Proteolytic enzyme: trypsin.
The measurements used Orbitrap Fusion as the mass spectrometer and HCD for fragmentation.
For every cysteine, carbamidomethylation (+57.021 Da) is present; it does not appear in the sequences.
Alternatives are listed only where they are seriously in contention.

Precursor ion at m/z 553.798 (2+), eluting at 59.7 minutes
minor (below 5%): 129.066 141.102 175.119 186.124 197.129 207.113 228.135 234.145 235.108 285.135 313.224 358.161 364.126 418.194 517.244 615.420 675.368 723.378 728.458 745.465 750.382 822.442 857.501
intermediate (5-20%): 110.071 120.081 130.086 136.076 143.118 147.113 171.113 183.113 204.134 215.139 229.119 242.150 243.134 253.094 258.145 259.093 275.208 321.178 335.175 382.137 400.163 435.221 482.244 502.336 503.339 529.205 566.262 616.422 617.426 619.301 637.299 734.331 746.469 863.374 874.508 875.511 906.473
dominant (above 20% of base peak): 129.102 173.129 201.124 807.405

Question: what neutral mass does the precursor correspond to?
Result 1105.581 Da; calc: (m/z − 1.00728) × 2.

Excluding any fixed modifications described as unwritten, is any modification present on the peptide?
No modification to report.

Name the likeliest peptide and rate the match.
1. TVVGLAMNSSK 99%

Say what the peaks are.
b2 201.124
a2 173.129
y1-H2O 129.102
y8 807.405
y9 906.473
y1 147.113
y6 637.299
internal GL-CO 143.118
y5 566.262
y1-NH3 130.086
y4 435.221
y3 321.178
internal GL 171.113
b2-H2O 183.113
y7 750.382
y4-NH3 418.194
y2 234.145
Another precursor seems to contribute: AGLEDHFMGK, charge 2, m/z 552.76; its peaks: b2 129.066, y2 204.134, b3 242.150, y3 335.175, y4 482.244, y5 619.301, y6 734.331, y7 863.374